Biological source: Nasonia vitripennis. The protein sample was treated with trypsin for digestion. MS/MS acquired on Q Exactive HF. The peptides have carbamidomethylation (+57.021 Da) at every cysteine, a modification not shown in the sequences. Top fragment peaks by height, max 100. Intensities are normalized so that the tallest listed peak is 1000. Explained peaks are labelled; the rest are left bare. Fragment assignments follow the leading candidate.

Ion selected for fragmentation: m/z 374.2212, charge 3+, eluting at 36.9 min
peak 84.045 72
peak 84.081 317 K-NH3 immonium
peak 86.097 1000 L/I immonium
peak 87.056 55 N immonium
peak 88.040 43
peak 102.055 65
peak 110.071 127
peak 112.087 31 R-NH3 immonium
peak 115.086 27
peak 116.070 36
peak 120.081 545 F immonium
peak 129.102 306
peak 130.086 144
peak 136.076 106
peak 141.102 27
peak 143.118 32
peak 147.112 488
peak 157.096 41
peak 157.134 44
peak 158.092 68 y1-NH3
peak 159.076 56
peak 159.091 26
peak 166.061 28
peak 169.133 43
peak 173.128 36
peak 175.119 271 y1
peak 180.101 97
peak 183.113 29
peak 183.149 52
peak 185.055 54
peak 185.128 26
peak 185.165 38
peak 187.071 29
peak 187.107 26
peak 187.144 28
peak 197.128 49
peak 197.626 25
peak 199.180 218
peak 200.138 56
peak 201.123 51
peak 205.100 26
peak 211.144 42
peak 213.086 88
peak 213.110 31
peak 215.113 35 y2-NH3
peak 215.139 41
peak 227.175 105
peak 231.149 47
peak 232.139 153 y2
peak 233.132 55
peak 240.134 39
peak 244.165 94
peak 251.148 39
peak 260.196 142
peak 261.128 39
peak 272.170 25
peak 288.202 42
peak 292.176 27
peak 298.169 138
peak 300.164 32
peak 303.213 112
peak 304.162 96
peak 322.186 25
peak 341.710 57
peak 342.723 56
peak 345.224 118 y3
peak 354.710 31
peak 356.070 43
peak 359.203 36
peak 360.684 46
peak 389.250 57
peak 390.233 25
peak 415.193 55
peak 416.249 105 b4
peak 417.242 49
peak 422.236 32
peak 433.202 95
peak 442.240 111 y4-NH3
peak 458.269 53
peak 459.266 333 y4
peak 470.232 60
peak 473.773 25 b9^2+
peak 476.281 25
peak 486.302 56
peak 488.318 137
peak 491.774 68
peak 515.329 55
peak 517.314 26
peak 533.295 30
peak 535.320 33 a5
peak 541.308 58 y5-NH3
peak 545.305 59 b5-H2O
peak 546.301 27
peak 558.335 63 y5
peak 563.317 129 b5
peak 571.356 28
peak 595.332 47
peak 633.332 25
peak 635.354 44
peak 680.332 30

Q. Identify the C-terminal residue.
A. R, arginine.

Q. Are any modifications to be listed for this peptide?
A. No, none.

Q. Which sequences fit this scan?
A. KTSVFVNIGR
ID confidence: 99%

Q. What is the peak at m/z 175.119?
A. The ion at m/z 175.119 is y1, corresponding to the last residue (R), charge 1+.